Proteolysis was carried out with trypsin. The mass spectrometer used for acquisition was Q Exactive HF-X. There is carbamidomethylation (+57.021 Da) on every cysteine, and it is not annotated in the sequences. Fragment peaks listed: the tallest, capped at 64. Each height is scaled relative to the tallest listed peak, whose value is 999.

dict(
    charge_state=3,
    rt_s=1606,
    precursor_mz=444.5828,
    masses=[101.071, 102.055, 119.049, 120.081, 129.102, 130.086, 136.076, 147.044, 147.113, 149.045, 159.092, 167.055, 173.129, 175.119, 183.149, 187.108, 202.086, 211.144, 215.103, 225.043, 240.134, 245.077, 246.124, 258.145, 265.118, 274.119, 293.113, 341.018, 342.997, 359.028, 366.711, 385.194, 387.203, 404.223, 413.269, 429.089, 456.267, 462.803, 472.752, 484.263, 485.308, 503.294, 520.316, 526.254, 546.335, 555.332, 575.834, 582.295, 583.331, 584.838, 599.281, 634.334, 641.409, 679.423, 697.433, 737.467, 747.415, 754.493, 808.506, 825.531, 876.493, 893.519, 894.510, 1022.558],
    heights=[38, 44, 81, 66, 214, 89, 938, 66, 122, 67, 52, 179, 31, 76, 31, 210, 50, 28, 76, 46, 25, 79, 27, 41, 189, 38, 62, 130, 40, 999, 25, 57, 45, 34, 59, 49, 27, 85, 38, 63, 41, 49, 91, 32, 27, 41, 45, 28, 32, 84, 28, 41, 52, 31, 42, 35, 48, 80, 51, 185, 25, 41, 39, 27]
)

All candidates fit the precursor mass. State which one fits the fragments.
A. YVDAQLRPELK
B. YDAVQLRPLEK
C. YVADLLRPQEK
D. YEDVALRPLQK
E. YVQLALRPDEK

D, sequence YEDVALRPLQK.

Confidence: 0.99
Peak annotations: [(101.071, "imm(Q)"), (102.055, "imm(E)"), (129.102, "y1-H2O"), (130.086, "y1-NH3"), (136.076, "imm(Y)"), (147.113, "y1"), (258.145, "y2-NH3"), (265.118, "a2"), (293.113, "b2"), (413.269, "y7++"), (462.803, "y8++"), (485.308, "y4"), (520.316, "y9++"), (575.834, "y10-H2O++"), (584.838, "y10++"), (641.409, "y5"), (737.467, "y6-NH3"), (754.493, "y6"), (808.506, "y7-NH3"), (825.531, "y7")]